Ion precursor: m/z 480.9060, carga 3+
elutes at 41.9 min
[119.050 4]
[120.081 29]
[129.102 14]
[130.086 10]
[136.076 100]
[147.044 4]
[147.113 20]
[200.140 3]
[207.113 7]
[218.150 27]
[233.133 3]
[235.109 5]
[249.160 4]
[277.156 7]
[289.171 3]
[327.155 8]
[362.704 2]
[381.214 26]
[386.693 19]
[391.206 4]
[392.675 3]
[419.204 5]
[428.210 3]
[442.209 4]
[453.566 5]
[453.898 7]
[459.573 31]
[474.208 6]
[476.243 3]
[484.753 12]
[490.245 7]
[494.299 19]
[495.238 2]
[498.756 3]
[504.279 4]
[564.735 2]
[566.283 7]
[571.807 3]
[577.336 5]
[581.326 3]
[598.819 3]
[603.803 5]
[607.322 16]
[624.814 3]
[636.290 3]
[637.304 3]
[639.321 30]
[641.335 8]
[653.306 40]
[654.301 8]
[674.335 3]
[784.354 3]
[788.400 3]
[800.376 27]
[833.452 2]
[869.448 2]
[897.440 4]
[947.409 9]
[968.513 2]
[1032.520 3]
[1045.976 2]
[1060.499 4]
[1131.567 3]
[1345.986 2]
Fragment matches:
- 120.08: imm F
- 129.10: y1-H2O
- 130.09: y1-NH3
- 136.08: imm Y
- 147.11: y1
- 200.14: y2-H2O
- 207.11: a2
- 218.15: y2
- 235.11: b2
- 249.16: int. LY-CO
- 277.16: int. LY
- 327.16: b5++
- 381.21: y3
- 391.21: b3
- 419.20: int. RFD
- 459.57: prec-CH4SO+++
- 474.21: b7++
- 490.25: int. ARFD
- 494.30: y4
- 571.81: y9-CH4SO++
- 577.34: y5-CH4SO
- 603.80: y9++
- 607.32: y10-CH4SO++
- 639.32: y10++
- 641.34: y5
- 653.31: b5
- 788.40: y6
- 800.38: b6
- 947.41: b7
- 1060.50: b8
ID: YARFDFM[+15.9949]LYAK - almost certain
Molecular formula: C69H97N15O17S | Theoretical neutral mass: 1439.6908 Da | Explained intensity: 78% | Bonds covered: 9 of 10 | Source protein: E3 ubiquitin-protein ligase UBR4 (UBR4, Q5T4S7) | Residues: 3708-3718

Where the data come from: The sample was obtained from Homo sapiens. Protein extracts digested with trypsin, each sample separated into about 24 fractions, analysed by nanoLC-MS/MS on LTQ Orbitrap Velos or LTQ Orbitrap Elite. Protein cleavage by trypsin. Precursor fragmentation: HCD.